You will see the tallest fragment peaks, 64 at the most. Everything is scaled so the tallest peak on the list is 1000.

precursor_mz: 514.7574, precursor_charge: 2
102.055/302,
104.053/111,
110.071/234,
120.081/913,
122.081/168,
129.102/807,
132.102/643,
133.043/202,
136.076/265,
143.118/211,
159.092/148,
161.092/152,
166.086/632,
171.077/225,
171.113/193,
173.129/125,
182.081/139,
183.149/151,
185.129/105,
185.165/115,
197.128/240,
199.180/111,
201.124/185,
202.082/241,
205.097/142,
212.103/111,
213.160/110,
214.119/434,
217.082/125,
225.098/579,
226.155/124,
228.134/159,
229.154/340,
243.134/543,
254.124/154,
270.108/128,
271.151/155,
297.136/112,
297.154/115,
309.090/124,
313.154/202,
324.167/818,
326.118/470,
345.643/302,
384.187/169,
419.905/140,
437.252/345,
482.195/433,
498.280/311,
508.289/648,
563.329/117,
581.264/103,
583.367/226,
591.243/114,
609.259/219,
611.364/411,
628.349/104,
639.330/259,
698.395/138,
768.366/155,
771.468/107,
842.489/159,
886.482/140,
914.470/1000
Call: SHVIAMEEL - 99%
PTMs: none
Chemical formula: C44H73N11O15S
Monoisotopic mass: 1027.5008 Da
Intensity explained: 27%
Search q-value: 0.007
Protein's organism: Caenorhabditis elegans
Stretches of unproven order: S1-H2
Annotation:
E immonium 102.06
M immonium 104.05
H immonium 110.07
y1 132.10
b2 225.10
y2-H2O 243.13
b3 324.17
b4 437.25
b5 508.29
b6 639.33
b7 768.37

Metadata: This one is from Caenorhabditis elegans. Sample conditions: strain: syp-4::ha(ie29); gfp::cosa-1(meIs8); genotype: HA-tagged SYP-4, GFP-tagged COSA-1; material: meiotic nuclei from germline; time: young adult (48 hours after L1); medium: peptone-enriched nematode growth medium with E. coli OP50; treatment: bait: anti-HA antibody (SYP-4::HA); extract: anti-HA immunoprecipitation, in-gel digestion. Digestion protease: chymotrypsin.